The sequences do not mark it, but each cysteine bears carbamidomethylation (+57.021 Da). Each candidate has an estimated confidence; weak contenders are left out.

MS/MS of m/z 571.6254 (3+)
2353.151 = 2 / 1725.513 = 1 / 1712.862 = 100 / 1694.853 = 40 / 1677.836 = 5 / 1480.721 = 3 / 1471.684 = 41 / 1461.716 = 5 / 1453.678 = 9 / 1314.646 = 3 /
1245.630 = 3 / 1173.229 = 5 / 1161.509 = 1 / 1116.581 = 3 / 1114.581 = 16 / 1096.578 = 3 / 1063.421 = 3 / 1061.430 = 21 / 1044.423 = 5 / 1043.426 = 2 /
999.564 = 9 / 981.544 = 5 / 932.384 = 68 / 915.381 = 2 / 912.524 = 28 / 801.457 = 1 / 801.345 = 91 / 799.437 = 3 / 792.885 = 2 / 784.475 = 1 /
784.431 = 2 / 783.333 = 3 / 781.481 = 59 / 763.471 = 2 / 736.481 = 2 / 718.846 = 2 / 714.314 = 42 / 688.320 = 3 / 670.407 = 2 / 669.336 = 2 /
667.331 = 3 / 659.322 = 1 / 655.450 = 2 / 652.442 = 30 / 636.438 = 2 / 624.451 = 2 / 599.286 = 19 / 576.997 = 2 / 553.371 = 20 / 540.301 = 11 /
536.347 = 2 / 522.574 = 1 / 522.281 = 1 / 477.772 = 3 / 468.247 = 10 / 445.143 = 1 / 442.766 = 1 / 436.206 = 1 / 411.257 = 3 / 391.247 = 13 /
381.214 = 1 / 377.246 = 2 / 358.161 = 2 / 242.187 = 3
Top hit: KIPK(+86.04)VEMSDMSFSK
P(correct): 0.90
Modified residues: hydroxyisobutyrylation on K4
Precursor error: +1.1 ppm
Cleavages seen: 10 of 13
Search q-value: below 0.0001
Source protein: Beta-2-microglobulin (B2m, P01887)
Location: 65-78
Protein's organism: Mus musculus
Precursor neutral mass: 1711.854 Da
What each peak is:
242.19	b2+
381.21	y3+
391.25	b6++
468.25	y4+
536.35	b4-NH3+
540.30	int PK(+86.04)VE
553.37	b4+
599.29	y5+
652.44	b5+
714.31	y6+
763.47	b6-H2O+
781.48	b6+
783.33	y7-H2O+
792.89	y13++
801.35	y7+
912.52	b7+
932.38	y8+
981.54	b8-H2O+
999.56	b8+
1043.43	y9-H2O+
1061.43	y9+
1096.58	b9-H2O+
1114.58	b9+
1245.63	b10+
1314.65	b11-H2O+
1453.68	y12-H2O+
1461.72	b12-H2O+
1471.68	y12+
1712.86	precursor+

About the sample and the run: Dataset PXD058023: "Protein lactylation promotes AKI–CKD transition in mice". The sample material stems from Mus musculus. The study asks whether protein lactylation drives the transition from acute kidney injury to chronic kidney disease in mice. Severe and moderate ischemic AKI models (35 or 25 min bilateral renal ischemia) were compared, and the lactylome of kidney tissue was profiled over time after injury. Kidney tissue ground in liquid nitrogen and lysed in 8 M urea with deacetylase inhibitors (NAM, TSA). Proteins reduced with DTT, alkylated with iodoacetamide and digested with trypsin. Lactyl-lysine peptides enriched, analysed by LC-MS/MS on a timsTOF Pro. The sample: material: kidney. Digestion of the proteins employed trypsin. Instrument | timsTOF Pro. Where isotope peaks gave a fragment's charge, it was converted to its singly charged m/z.